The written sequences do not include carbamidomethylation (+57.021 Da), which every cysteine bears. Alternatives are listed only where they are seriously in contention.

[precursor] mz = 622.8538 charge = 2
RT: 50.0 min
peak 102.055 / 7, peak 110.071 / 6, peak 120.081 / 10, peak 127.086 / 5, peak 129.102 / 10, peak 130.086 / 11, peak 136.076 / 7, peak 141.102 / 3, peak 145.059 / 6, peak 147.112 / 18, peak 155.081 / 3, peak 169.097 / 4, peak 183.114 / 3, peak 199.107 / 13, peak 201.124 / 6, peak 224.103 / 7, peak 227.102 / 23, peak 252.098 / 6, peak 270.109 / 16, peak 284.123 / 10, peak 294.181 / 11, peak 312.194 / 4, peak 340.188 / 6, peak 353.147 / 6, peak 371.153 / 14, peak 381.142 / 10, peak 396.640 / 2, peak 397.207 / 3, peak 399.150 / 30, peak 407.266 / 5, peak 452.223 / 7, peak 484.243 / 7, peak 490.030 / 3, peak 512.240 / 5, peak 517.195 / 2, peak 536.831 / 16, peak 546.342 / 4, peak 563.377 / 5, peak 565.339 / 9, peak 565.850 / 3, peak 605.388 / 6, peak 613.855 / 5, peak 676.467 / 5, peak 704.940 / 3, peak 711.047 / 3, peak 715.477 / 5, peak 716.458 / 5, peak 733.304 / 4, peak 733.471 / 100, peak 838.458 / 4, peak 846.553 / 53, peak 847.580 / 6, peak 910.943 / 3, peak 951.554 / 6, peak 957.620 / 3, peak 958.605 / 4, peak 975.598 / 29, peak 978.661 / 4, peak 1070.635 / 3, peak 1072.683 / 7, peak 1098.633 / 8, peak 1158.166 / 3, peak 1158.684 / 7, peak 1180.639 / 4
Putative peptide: DGPEIGLRLFK 99%
Molecular formula: C57H93N15O16; Monoisotopic mass: 1243.6925 Da; Mass error: +0.5 ppm; Source protein: Diacylglycerol kinase alpha (DGKA, P23743); Observed mass: 1243.693 Da
Peak labels:
ion	m/z
y6	733.471
y7	846.553
b4	399.150
y8	975.598
internal PE	227.102
y1	147.112
b3	270.109
y9^2+	536.831
a4	371.153
internal PE-28	199.107
y2	294.181
y1-17	130.086
internal GPE	284.123
immonium F	120.081
y1-18	129.102
b4-18	381.142
y10^2+	565.339
a5	484.243
immonium E	102.055
a2	145.059
b3-18	252.098
internal PEI	340.188
internal GP-28	127.086
b5	512.240
parent-18^2+	613.855
y3	407.266
y4-17	546.342
internal GP	155.081
internal GPEI	397.207

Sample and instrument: Organism: Homo sapiens. Proteolysis was carried out with trypsin. Peptides were fragmented with HCD.